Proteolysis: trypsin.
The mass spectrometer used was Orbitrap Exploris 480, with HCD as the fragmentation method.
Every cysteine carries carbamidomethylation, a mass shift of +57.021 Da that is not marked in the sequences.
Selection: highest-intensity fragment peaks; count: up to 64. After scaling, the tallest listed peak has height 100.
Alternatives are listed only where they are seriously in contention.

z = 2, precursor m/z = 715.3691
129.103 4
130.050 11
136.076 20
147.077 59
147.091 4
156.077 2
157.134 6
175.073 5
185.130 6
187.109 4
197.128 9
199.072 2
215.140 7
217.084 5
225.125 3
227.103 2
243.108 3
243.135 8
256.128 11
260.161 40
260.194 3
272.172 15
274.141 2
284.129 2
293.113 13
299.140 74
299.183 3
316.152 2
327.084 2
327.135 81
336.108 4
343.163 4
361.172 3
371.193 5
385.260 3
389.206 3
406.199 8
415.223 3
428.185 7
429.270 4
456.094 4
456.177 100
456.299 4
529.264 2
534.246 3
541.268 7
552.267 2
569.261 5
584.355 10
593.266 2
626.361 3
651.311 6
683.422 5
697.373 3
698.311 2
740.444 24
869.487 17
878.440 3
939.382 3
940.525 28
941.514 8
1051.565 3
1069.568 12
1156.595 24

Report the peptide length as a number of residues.
14 residues long.

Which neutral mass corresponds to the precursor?
1428.724 Da, from (m/z − 1.00728) × 2.

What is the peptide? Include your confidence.
SSVSEAEGVQALPR
Confidence: very high

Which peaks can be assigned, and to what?
a2	147.077
b2	175.073
b3-H2O	256.128
y2	272.172
b3	274.141
internal VSE	316.152
b4-H2O	343.163
b4	361.172
y3	385.260
y4	456.299
y5	584.355
y6	683.422
y7	740.444
y8	869.487
y9	940.525
y10-H2O	1051.565
y10	1069.568
y11	1156.595